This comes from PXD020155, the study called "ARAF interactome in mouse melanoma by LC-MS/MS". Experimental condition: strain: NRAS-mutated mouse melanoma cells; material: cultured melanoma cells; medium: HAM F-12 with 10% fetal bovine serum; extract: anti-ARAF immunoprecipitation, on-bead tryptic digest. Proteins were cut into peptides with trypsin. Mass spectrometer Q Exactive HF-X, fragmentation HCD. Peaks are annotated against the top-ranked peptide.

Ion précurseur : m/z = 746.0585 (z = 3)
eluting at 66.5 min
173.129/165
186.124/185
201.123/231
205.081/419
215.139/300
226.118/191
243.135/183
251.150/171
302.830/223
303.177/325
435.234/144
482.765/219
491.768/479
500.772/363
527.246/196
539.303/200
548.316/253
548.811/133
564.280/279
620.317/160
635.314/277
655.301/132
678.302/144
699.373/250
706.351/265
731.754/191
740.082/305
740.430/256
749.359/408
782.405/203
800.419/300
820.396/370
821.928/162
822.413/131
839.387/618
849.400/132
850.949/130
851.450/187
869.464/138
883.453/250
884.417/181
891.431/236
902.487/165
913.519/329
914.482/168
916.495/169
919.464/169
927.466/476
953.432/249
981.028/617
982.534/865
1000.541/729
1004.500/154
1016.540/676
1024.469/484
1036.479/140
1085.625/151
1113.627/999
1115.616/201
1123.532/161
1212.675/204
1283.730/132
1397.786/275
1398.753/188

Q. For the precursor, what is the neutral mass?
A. 2235.154 Da [(m/z − 1.00728) × 3].

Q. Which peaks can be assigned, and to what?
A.
173.129	a2
201.123	b2
205.081	y2
215.139	internal-IT
243.135	internal-LE
251.150	internal-HL
435.234	internal-PSHL
491.768	b9-H2O^2+
500.772	b9^2+
548.316	b10-H2O^2+
548.811	b10-NH3^2+
564.280	internal-PSHLE
635.314	internal-PSHLEA
655.301	y6
699.373	b6
782.405	b7-H2O
800.419	b7
839.387	y8
850.949	b16-H2O^2+
851.450	b16-NH3^2+
913.519	b8
916.495	b17^2+
953.432	y9
981.028	b18^2+
982.534	b9-H2O
1000.541	b9
1016.540	b19^2+
1024.469	y10
1085.625	a10
1113.627	b10
1123.532	y11
1212.675	b11
1283.730	b12
1397.786	b13

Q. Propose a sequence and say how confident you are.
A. VTDRNITLSLVANPSHLEAAD (prob. 99%)

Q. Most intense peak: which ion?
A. The ion at m/z 1113.627 is b10, corresponding to the first 10 residues (VTDRNITLSL), charge 1+.

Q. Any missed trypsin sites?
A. 1, after R4.

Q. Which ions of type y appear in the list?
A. y2, y6, y8, y9, y10 and y11.